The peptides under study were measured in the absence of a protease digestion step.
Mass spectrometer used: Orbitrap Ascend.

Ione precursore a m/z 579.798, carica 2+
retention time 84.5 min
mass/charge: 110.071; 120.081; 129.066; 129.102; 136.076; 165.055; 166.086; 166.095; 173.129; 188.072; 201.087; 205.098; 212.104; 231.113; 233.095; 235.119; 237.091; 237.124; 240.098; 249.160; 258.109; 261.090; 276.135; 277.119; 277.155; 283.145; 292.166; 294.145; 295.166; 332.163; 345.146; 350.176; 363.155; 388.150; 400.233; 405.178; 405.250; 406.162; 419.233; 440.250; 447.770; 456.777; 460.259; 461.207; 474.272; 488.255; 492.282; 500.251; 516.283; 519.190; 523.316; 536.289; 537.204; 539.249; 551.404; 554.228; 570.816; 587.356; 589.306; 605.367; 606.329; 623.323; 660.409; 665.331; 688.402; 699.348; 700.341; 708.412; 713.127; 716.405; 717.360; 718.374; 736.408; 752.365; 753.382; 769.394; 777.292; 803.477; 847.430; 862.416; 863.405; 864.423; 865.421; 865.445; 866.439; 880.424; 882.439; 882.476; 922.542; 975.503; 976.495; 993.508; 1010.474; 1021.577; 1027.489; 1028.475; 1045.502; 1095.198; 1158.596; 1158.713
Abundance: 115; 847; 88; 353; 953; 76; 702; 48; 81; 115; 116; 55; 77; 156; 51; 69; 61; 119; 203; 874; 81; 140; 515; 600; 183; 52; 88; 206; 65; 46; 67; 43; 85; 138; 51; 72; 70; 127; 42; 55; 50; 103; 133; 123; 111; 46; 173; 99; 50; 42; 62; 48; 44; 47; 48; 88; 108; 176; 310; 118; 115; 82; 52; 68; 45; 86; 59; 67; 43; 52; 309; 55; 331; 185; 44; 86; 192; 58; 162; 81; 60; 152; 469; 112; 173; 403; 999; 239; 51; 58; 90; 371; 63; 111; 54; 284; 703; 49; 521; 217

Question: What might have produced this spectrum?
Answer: IYKSIMEQF (firm, 99%)

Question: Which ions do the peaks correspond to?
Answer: y1 166.086, y2 294.145, y4 554.228, y7 882.439, y8 1045.502, b2 277.155, b3 405.250, b4 492.282, b5 605.367, b6 736.408, b7 865.445, b8 993.508, y2-18 276.135, y2-17 277.119, y3-18 405.178, y3-17 406.162, y4-17 537.204, y7-18 864.423, y7-17 865.421, y8-18 1027.489, y8-17 1028.475, b4-18 474.272, b5-18 587.356, b8-18 975.503, b8-18^2 488.255, a2 249.160, a6 708.412, internal-ME-28 233.095, internal-EQ-18 240.098, internal-EQ 258.109, internal-ME 261.090, internal-YK 292.166, internal-SIM 332.163, internal-KSIM 460.259, internal-SIME 461.207, imm. F 120.081, imm. Y 136.076

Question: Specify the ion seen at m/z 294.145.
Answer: The annotation at m/z 294.145 is y2, which stands for the last 2 residues (QF), charge 1+.

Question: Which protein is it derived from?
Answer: BAR/IMD domain-containing adapter protein 2-like 2 (BAIAP2L2, Q6UXY1), residues 15 to 23.

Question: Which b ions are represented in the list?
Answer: b2, b3, b4, b5, b6, b7 and b8.